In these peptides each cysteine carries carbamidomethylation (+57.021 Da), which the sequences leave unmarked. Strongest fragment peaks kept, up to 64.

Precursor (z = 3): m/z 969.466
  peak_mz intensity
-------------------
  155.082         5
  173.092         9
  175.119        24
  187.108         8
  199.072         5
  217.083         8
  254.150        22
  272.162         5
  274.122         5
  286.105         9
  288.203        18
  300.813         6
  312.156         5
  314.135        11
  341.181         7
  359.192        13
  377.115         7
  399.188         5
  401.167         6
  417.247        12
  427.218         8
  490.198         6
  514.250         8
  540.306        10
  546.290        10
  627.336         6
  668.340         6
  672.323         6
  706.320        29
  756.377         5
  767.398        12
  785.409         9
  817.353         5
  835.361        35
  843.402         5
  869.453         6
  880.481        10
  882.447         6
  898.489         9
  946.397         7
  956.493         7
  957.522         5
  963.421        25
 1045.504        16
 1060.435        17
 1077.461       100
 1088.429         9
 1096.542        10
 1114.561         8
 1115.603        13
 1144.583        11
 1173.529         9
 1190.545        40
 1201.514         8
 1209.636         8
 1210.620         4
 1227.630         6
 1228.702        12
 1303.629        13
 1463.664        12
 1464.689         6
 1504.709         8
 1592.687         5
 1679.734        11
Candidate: ATVSPTDILSEISECLINQECEEIR
Conf.: 0.99
Other candidates: n/a
PTMs: only the fixed ones; Elemental formula: C120H200N32O47S2; Calculated mass: 2905.3685 Da; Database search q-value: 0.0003; Residues whose order the peaks leave open: A1-T2, P5-D7, S10-E11
Interpreted peaks:
1077.461  y8
1190.545  y9
835.361  y6
706.320  y5
963.421  y7
175.119  y1
254.150  b3-H2O
288.203  y2
1060.435  y8-NH3
1303.629  y10
359.192  b4
767.398  b8-H2O
417.247  y3
1463.664  y11
1679.734  y13
314.135  PTD internal
1096.542  b11-H2O
546.290  y4
880.481  b9-H2O
540.306  PTDIL internal
785.409  b8
898.489  b9
1173.529  y9-NH3
173.092  b2
217.083  TD internal
427.218  PTDI internal
1114.561  b11
1209.636  b12-H2O
187.108  VS internal
946.397  y7-NH3
341.181  b4-H2O
377.115  SEC internal
490.198  ISEC internal
627.336  PTDILS internal
401.167  SPTD internal
672.323  b7
817.353  y6-H2O
274.122  CL internal
1592.687  y12
199.072  TD-H2O internal
272.162  b3
155.082  b2-H2O

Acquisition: Organism: Rattus norvegicus. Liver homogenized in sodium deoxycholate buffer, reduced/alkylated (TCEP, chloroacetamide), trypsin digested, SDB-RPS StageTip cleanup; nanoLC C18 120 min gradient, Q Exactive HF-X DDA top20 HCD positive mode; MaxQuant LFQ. Sample conditions: strain: Sprague-Dawley; material: liver; treatment: none (standard diet alone); dose: 0 mg/kg body weight; medium: standard diet; time: 12 weeks. Peptides were generated by digestion with trypsin. The fragmentation method was HCD.